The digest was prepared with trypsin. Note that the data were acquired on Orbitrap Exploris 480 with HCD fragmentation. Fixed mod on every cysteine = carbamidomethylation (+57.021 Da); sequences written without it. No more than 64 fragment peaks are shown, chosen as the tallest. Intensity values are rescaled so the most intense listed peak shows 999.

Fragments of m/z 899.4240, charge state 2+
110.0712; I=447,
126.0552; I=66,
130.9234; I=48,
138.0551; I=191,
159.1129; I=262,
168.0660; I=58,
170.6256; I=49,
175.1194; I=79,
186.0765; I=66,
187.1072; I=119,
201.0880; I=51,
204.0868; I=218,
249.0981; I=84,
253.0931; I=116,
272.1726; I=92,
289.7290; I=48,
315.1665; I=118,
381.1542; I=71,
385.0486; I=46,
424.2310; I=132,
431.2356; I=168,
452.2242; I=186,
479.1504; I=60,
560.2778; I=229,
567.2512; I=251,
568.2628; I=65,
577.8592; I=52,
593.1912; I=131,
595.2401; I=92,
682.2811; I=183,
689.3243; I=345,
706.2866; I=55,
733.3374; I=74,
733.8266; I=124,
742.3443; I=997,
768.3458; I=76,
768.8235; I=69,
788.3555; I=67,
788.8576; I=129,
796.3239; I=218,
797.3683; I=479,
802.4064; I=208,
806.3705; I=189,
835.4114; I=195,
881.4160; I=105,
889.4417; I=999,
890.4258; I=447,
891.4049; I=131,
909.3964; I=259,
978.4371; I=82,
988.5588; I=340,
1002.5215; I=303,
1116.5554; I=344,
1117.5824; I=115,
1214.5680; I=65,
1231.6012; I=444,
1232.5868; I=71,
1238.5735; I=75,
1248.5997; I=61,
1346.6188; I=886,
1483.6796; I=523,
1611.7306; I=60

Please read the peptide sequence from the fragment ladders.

Precursor (2+) at m/z 899.4240: neutral mass 1796.833 Da.

y ladder as read from the C-terminus, with water plus a proton (19.018) as the base:
y1 175.1194: +156.1016 = R
y3 431.2356: +256.1162 = possibly Q + Q
y4 560.2778: +129.0422 = E
y5 689.3243: +129.0465 = E
y6 802.4064: +113.0821 = L/I
y7 889.4417: +87.0353 = S
y8 1002.5215: +113.0798 = L/I
y9 1116.5554: +114.0339 = N
y10 1231.6012: +115.0458 = D
y11 1346.6188: +115.0176 = D
y12 1483.6796: +137.0608 = H
y13 1611.7306: +128.0510 = Q
How far from the last y ion to MH+? 186.11 = a gap consistent with S + V

Here is the b series, read from the N-terminus and starting from a proton (1.007):
b2 187.1072: +186.0999 = a gap consistent with S + V
b3 315.1665: +128.0593 = Q
b4 452.2242: +137.0577 = H
b5 567.2512: +115.0270 = D
b6 682.2811: +115.0299 = D
b7 796.3239: +114.0428 = N
b8 909.3964: +113.0725 = L/I
b ion 1238.5735: +329.1771 = an unassigned stretch

Combined: {186.0999}QHDDNLSLEE{256.1162}R. These steps give only the mass of each gap. L stands for leucine or isoleucine, which have the same mass.

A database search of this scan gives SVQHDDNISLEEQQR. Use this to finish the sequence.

The gap of 186.0999 is SV, calculated 186.100.
The gap of 256.1162 is QQ, calculated 256.117.
Whole peptide: calculated 1796.829 Da, measured 1796.833.

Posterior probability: 0.99
Annotation: {"110.0712": "imm(H)", "159.1129": "a2", "175.1194": "y1", "187.1072": "b2", "253.0931": "int HD", "315.1665": "b3", "381.1542": "int QHD", "424.2310": "a4", "431.2356": "y3", "452.2242": "b4", "560.2778": "y4", "567.2512": "b5", "682.2811": "b6", "689.3243": "y5", "733.3374": "y12-H2O^2", "733.8266": "y12-NH3^2", "742.3443": "y12^2", "796.3239": "b7", "797.3683": "y13-H2O^2", "802.4064": "y6", "806.3705": "y13^2", "881.4160": "a8", "889.4417": "y7", "890.4258": "prec-H2O^2", "891.4049": "b8-H2O", "909.3964": "b8", "978.4371": "b9-H2O", "1002.5215": "y8", "1116.5554": "y9", "1214.5680": "y10-NH3", "1231.6012": "y10", "1238.5735": "b11", "1346.6188": "y11", "1483.6796": "y12", "1611.7306": "y13"}